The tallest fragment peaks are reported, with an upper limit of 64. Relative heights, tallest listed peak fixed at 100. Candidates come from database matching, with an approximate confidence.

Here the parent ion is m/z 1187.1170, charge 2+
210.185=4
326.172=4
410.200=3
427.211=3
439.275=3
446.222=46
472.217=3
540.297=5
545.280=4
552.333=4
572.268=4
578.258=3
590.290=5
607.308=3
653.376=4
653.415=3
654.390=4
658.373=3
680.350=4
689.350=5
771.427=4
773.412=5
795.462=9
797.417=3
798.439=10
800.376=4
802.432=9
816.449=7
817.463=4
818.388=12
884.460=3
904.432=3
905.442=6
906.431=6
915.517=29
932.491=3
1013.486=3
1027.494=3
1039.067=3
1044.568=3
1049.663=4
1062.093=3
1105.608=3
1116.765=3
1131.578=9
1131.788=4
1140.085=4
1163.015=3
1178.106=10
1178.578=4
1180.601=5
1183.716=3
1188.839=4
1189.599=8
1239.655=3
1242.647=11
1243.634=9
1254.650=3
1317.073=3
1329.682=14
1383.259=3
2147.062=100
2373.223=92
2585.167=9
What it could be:
- LLPLDTYVESPAAVMDLVPSDK (high)
Elemental formula: C107H173N23O35S; Monoisotopic mass: 2372.2185 Da; Mass error: +0.4 ppm; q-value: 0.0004; Protein: Fucose mutarotase (Fuom, Q8R2K1); Measured neutral mass: 2372.219 Da; Residues the ladder does not order: P3-D5, P11-V14, L17-V18, P19-K22
Annotation: 446.22 is y4 | 658.37 is y6 | 773.41 is y7 | 904.43 is y8 | 1242.65 is y12 | 1329.68 is y13 | 2147.06 is y20 | 552.33 is b5 | 653.38 is b6 | 816.45 is b7 | 915.52 is b8 | 1044.57 is b9 | 1131.58 is b10 | 798.44 is b7-H2O | 1178.11 is prec-H2O^2+ | 2373.22 is prec | 326.17 is internal PLD | 689.35 is internal PLDTYV

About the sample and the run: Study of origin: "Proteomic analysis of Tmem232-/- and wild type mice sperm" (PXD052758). organism=Mus musculus. Recorded for this sample: material: sperm from caudal epididymis; time: 8 weeks old; multiplexed genotypes: Tmem232 knockout and wild type. Proteins were subjected to digestion with trypsin. Instrument for these spectra: timsTOF Pro. Note that fragments of known charge are reported as if singly charged.